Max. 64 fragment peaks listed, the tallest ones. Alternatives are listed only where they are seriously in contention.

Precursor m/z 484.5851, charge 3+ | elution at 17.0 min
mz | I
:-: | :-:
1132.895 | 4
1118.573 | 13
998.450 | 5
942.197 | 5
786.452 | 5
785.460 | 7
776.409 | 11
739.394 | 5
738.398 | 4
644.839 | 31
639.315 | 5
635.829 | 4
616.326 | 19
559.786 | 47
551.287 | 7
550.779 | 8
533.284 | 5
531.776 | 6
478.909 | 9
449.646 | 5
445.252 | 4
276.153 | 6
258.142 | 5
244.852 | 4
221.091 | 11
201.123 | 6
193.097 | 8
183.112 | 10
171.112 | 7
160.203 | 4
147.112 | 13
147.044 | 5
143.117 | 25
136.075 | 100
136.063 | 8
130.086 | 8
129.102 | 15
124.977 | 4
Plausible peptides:
  YGIGGDIDKEKEK (99%)
Modifications: none | Chemical formula: C63H102N16O23 | Monoisotopic mass: 1450.7304 Da | Precursor mass error: +2.1 ppm | From protein: Splicing factor 3B subunit 6-like protein (sftb-6, Q8ITY4) | Location: 117-129 | Organism: Caenorhabditis elegans
Assigned peaks:
147.112: y1
276.153: y2
533.284: y4
776.409: y6
445.252: y7++
1118.573: y10
559.786: y10++
616.326: y11++
644.839: y12++
221.091: b2
129.102: y1-H2O
130.086: y1-NH3
258.142: y2-H2O
550.779: y10-H2O++
635.829: y12-H2O++
193.097: a2
478.909: parent-NH3+++
143.117: internal GI-CO
171.112: internal GI
136.075: imm(Y)

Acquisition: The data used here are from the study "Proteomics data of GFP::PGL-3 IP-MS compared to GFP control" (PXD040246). Source species: Caenorhabditis elegans. Experimental condition: material: embryos; treatment: heat stress (26 °C); extract: GFP-Trap immunoprecipitation. Protein cleavage by trypsin. Measured on Orbitrap Exploris 480 (HCD).